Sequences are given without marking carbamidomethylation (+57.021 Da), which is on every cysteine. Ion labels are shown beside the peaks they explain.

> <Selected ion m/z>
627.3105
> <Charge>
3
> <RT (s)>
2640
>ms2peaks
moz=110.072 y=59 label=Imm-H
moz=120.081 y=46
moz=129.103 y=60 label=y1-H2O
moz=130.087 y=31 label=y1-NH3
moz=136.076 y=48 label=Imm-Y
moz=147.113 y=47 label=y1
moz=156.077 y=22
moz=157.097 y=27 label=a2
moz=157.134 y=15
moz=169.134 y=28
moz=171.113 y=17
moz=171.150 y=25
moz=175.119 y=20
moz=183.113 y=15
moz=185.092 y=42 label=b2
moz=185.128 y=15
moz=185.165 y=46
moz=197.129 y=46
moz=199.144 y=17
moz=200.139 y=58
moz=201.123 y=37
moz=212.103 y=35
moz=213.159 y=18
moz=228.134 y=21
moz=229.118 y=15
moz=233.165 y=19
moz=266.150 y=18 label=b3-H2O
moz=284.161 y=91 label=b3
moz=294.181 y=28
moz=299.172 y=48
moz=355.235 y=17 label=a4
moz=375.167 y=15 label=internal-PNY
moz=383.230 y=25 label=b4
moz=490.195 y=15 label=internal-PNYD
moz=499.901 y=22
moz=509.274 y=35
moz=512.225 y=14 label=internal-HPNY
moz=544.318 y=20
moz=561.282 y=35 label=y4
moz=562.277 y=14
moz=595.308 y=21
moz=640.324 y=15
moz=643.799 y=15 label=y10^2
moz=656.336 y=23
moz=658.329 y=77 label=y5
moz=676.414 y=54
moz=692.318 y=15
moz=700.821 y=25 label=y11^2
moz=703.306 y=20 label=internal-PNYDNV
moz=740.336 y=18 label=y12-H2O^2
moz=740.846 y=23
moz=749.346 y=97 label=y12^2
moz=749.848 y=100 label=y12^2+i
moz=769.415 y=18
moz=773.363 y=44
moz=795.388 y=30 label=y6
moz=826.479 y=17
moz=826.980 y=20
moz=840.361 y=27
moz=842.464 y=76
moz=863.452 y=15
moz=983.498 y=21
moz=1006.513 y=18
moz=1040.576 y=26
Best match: SPVVPNYDNVHPNYHK
Match confidence: 99%
Modified residues: none
Elemental formula: C85H122N24O25
Share of listed intensity explained: 45%
Bonds covered: 9 of 15
Organism: Homo sapiens
Measured neutral mass: 1878.910 Da
Stretches of unproven order: S1-P2, Y7-V10, N13-H15

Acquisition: Sample species: Homo sapiens. Frag. method: HCD.